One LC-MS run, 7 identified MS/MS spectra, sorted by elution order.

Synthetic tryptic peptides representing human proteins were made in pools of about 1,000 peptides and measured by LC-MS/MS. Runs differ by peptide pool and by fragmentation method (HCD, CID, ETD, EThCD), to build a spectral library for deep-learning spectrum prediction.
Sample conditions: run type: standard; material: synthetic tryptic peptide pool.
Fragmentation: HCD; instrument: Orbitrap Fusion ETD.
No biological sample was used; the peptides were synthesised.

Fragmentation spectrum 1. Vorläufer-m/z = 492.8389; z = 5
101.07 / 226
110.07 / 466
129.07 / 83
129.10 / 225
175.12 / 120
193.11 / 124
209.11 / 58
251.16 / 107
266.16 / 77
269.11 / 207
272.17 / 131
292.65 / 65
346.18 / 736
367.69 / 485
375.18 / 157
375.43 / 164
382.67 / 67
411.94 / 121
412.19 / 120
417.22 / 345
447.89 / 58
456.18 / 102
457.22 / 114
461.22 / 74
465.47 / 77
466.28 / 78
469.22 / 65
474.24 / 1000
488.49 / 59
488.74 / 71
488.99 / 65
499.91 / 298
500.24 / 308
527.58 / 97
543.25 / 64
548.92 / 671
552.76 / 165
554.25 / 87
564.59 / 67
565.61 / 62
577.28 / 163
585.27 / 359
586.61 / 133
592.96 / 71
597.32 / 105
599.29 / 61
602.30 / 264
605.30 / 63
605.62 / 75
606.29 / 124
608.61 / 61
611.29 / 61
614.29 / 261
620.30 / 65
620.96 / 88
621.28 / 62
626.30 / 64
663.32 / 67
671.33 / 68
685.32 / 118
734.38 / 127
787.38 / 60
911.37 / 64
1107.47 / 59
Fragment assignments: 101.07 -> imm. Q, 110.07 -> imm. H, 129.07 -> int GA, 175.12 -> y1, 209.11 -> y4²⁺, 266.16 -> int HK, 269.11 -> b2, 346.18 -> y3, 367.69 -> b6²⁺, 417.22 -> y4, 457.22 -> b12³⁺, 466.28 -> int VTHK, 469.22 -> b4, 474.24 -> y5, 499.91 -> b13³⁺, 500.24 -> b13³⁺ 13C, 548.92 -> b14³⁺, 552.76 -> b10²⁺, 585.27 -> y6-NH3, 586.61 -> b15³⁺, 602.30 -> y6, 620.30 -> b16³⁺, 685.32 -> b12²⁺, 734.38 -> b6
Rank 1: HMVTHKPGTDQHQM[Oxidation]LTQGAGNR
Match confidence: 99%
PTMs: oxidation on M14
Explained intensity: 64%
Measured neutral mass: 2459.158 Da
Order not fixed by the main ion series: H1-M2, V3-T4, H5-K6, P7-D10, Q11-H12, G20-N21

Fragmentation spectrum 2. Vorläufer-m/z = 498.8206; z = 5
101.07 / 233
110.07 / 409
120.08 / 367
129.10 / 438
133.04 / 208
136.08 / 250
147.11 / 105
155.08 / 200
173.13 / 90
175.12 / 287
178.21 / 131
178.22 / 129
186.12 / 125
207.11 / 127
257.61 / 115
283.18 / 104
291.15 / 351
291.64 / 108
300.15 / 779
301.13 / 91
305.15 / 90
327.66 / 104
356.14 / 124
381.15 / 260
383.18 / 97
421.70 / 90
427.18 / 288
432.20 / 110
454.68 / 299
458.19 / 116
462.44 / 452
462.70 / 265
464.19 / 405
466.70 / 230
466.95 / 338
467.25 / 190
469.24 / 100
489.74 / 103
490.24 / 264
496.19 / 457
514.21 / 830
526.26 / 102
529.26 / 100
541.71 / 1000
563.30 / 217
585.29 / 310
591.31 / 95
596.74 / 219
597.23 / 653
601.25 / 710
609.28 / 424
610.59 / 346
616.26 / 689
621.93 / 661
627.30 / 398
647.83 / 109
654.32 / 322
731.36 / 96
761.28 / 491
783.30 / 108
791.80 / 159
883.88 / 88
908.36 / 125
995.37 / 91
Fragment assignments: 101.07 -> imm. Q, 110.07 -> imm. H, 120.08 -> imm. F, 133.04 -> imm. C(cam), 155.08 -> b2-CH4SO, 175.12 -> y1, 186.12 -> int GK, 257.61 -> b5²⁺, 283.18 -> int PGK, 301.13 -> y4²⁺, 305.15 -> b6-H2O²⁺, 356.14 -> b3, 381.15 -> y5²⁺, 427.18 -> b4, 454.68 -> y6²⁺, 464.19 -> y3, 469.24 -> int PGKAD, 496.19 -> b5-H2O, 514.21 -> b5, 526.26 -> int PGKADG, 541.71 -> y8²⁺, 563.30 -> b6-CH4SO, 596.74 -> y9-H2O²⁺, 597.23 -> y9-NH3²⁺, 601.25 -> y4, 609.28 -> b6-H2O, 621.93 -> y16³⁺, 627.30 -> b6, 761.28 -> y5, 883.88 -> y15²⁺, 908.36 -> y6, 995.37 -> y7
Rank 1: AM[Oxidation]HASLPGKADGQQSSFC[Carbamidomethyl]HC[Carbamidomethyl]ER
Match confidence: 99%
PTMs: oxidation on M2, carbamidomethylation on C18 and carbamidomethylation on C20
Explained intensity: 59%
Measured neutral mass: 2489.067 Da
Order not fixed by the main ion series: A1-H3, G8-Q14, C20-E21

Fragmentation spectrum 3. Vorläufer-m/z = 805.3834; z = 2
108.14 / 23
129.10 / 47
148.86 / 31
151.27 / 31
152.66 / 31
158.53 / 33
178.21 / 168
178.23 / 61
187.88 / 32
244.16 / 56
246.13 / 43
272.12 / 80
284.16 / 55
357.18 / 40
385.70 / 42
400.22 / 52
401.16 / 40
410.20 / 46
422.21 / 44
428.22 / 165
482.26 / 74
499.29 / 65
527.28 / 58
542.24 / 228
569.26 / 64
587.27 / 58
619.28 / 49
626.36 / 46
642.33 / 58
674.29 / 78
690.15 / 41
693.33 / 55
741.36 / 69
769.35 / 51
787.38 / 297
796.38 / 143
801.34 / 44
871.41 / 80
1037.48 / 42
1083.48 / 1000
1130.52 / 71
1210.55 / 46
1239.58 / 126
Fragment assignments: 272.12 -> b3, 400.22 -> a5, 410.20 -> b5-H2O, 428.22 -> b5, 499.29 -> a6, 527.28 -> b6, 542.24 -> y12²⁺, 642.33 -> y7, 796.38 -> b9, 871.41 -> y10, 1083.48 -> y12, 1210.55 -> b14, 1239.58 -> y14
Rank 1: EAAVGVPDGGDQGGAGPR
Match confidence: 90%
PTMs: none
Explained intensity: 54%
Measured neutral mass: 1608.752 Da
Order not fixed by the main ion series: E1-A3, P7-D8, G10-D11, Q12-G14, A15-R18

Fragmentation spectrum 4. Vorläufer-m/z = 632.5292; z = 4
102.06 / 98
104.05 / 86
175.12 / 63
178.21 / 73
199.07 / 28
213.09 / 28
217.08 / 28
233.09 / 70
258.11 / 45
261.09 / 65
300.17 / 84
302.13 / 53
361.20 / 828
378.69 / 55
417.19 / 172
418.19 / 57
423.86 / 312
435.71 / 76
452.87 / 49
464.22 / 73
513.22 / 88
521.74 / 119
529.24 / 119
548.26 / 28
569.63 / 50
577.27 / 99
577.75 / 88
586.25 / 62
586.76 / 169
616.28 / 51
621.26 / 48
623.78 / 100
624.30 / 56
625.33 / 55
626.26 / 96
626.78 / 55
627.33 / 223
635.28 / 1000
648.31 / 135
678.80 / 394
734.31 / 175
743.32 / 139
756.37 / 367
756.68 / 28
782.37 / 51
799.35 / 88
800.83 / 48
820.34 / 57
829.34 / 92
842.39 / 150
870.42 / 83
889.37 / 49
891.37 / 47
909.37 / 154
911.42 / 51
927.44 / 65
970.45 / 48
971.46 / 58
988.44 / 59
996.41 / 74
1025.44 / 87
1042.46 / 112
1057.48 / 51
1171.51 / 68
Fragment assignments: 102.06 -> imm. E, 104.05 -> imm. M, 175.12 -> y1, 199.07 -> int ES-H2O, 213.09 -> int PD, 217.08 -> int ES, 233.09 -> a2, 261.09 -> b2, 361.20 -> y2, 378.69 -> b6²⁺, 417.19 -> b3, 423.86 -> y11³⁺, 435.71 -> b7²⁺, 452.87 -> y12³⁺, 464.22 -> b8²⁺, 513.22 -> b9-NH3²⁺, 521.74 -> b9²⁺, 529.24 -> y9²⁺, 577.27 -> y4, 577.75 -> b10-NH3²⁺, 586.25 -> b10²⁺, 586.76 -> y10²⁺, 621.26 -> b11-NH3²⁺, 626.78 -> y11-NH3²⁺, 627.33 -> b5, 635.28 -> y11²⁺, 648.31 -> y5, 678.80 -> y12²⁺, 734.31 -> y13-H2O²⁺, 743.32 -> y13²⁺, 756.37 -> b6, 799.35 -> y21³⁺, 800.83 -> y14²⁺, 820.34 -> y15-H2O²⁺, 829.34 -> y15²⁺, 842.39 -> y7, 870.42 -> b7, 927.44 -> b8, 970.45 -> y8, 971.46 -> y8 13C, 1025.44 -> b9-NH3, 1042.46 -> b9, 1057.48 -> y9, 1171.51 -> b10
Rank 1: MERPLENGDESPDSQGHATDWR
Match confidence: 99%
PTMs: none
Explained intensity: 83%
Measured neutral mass: 2526.088 Da
Order not fixed by the main ion series: P4-L5, G16-H17, T19-D20

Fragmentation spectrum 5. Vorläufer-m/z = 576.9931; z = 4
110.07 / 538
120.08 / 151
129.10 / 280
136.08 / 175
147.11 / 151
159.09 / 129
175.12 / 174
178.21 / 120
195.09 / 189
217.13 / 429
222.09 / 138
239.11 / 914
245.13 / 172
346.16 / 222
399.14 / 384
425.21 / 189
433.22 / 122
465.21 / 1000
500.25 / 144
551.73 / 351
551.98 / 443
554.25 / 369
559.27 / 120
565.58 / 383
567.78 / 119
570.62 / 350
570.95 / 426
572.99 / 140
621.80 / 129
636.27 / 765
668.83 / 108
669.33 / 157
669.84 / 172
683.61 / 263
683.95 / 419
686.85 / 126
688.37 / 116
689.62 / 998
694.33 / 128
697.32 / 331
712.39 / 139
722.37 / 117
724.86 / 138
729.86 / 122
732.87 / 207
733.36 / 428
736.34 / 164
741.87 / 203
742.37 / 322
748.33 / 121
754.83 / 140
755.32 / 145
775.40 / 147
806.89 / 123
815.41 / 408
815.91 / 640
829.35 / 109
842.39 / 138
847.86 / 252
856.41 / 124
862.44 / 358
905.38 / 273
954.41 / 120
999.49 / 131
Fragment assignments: 110.07 -> imm. H, 136.08 -> imm. Y, 159.09 -> imm. W, 175.12 -> y1, 195.09 -> int GH, 239.11 -> b2, 346.16 -> y5²⁺, 399.14 -> b3, 465.21 -> y11³⁺, 551.73 -> y17⁴⁺, 551.98 -> y17⁴⁺ 13C, 554.25 -> y4, 559.27 -> int RESW, 565.58 -> y13³⁺, 636.27 -> y15³⁺, 689.62 -> y16³⁺, 697.32 -> y11²⁺, 748.33 -> y6, 754.83 -> y12²⁺, 847.86 -> y13²⁺, 905.38 -> y14²⁺
Rank 1: THC[Carbamidomethyl]PDWDSRESWGHESYR
Match confidence: 99%
PTMs: carbamidomethylation on C3
Explained intensity: 48%
Measured neutral mass: 2303.943 Da
Order not fixed by the main ion series: S8-W12, E15-Y17

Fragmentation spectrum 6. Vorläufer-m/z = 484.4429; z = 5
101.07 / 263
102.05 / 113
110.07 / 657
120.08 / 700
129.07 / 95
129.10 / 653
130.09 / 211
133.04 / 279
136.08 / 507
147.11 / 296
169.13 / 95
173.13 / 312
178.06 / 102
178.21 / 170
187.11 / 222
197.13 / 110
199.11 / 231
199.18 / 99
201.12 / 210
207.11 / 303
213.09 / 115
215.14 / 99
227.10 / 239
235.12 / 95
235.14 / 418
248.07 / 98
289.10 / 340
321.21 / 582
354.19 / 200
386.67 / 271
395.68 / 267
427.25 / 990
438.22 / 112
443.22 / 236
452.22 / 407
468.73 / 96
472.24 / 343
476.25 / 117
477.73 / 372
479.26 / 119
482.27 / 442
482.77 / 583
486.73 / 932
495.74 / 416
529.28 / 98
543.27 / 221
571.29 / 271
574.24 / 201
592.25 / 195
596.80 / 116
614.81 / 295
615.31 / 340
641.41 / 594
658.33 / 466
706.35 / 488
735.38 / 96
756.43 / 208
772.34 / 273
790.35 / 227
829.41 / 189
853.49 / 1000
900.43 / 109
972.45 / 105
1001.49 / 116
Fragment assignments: 101.07 -> imm. Q, 102.05 -> a1, 110.07 -> imm. H, 129.07 -> int AG, 129.10 -> y1-H2O, 130.09 -> y1-NH3, 133.04 -> imm. C(cam), 147.11 -> y1, 173.13 -> int IS-CO, 187.11 -> y2-NH3, 197.13 -> int TI-H2O, 199.11 -> int TP, 201.12 -> int IS, 213.09 -> int PD, 215.14 -> int TI, 248.07 -> int SC[Carbamidomethyl], 289.10 -> int C[Carbamidomethyl]Q, 321.21 -> y6²⁺, 386.67 -> b7-H2O²⁺, 395.68 -> b7²⁺, 427.25 -> y8²⁺, 443.22 -> b8-H2O²⁺, 452.22 -> b8²⁺, 482.27 -> y9-H2O²⁺, 482.77 -> y9-NH3²⁺, 486.73 -> b9-H2O²⁺, 495.74 -> b9²⁺, 543.27 -> b10-H2O²⁺, 571.29 -> y10²⁺, 574.24 -> b5-H2O, 592.25 -> b5, 614.81 -> y11²⁺, 615.31 -> y11²⁺ 13C, 641.41 -> y6, 658.33 -> y12²⁺, 706.35 -> y13-NH3²⁺, 756.43 -> y7, 772.34 -> b7-H2O, 790.35 -> b7, 853.49 -> y8, 972.45 -> b9-H2O
Rank 1: EHHSTPTISLSSC[Carbamidomethyl]QPDLRPAGK
Match confidence: 99%
PTMs: carbamidomethylation on C13
Explained intensity: 75%
Measured neutral mass: 2417.178 Da
Order not fixed by the main ion series: E1-T5, P6-T7, C13-Q14, L17-G21

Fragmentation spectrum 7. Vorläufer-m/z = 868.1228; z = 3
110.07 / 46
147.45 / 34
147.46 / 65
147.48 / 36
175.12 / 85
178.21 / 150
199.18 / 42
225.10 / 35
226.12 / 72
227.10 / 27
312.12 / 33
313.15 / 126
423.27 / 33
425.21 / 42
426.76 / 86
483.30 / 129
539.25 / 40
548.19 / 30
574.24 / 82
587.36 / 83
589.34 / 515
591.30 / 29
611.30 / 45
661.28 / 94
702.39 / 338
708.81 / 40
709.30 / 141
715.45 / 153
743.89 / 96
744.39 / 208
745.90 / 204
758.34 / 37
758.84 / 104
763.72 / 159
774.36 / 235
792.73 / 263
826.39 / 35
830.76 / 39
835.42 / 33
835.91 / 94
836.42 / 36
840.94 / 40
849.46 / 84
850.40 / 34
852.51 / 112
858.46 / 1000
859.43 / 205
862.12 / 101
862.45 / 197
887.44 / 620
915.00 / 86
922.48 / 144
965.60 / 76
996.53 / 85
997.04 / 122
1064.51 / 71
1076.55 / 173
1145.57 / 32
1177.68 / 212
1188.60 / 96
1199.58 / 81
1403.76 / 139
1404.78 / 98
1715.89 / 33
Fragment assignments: 110.07 -> imm. H, 175.12 -> y1, 199.18 -> a2, 225.10 -> int SH, 226.12 -> int PQ, 227.10 -> int PE, 313.15 -> int PQS, 426.76 -> y7²⁺, 483.30 -> y8²⁺, 539.25 -> int PQSPE, 548.19 -> int SHC[Carbamidomethyl]Y, 574.24 -> int HC[Carbamidomethyl]YI, 587.36 -> y5, 589.34 -> y10²⁺, 591.30 -> b10-H2O²⁺, 611.30 -> b5, 702.39 -> y12²⁺, 715.45 -> y6, 745.90 -> y13²⁺, 763.72 -> y19³⁺, 774.36 -> b6, 792.73 -> y20³⁺, 849.46 -> y15-H2O²⁺, 852.51 -> y7, 858.46 -> y15²⁺, 862.12 -> p-H2O³⁺, 862.45 -> p-NH3³⁺, 887.44 -> b7, 915.00 -> y16²⁺, 965.60 -> y8, 996.53 -> y17²⁺, 997.04 -> y17²⁺ 13C, 1064.51 -> b18-NH3²⁺, 1076.55 -> y18²⁺, 1177.68 -> y10, 1188.60 -> y20²⁺, 1199.58 -> b10, 1403.76 -> y12, 1404.78 -> y12 13C, 1715.89 -> y15
Rank 1: LISHC[Carbamidomethyl]YIPQSPEPDLHKEALVR
Match confidence: 99%
PTMs: carbamidomethylation on C5
Explained intensity: 77%
Measured neutral mass: 2601.347 Da
Order not fixed by the main ion series: P8-Q9, P11-E12, P13-D14, E18-V21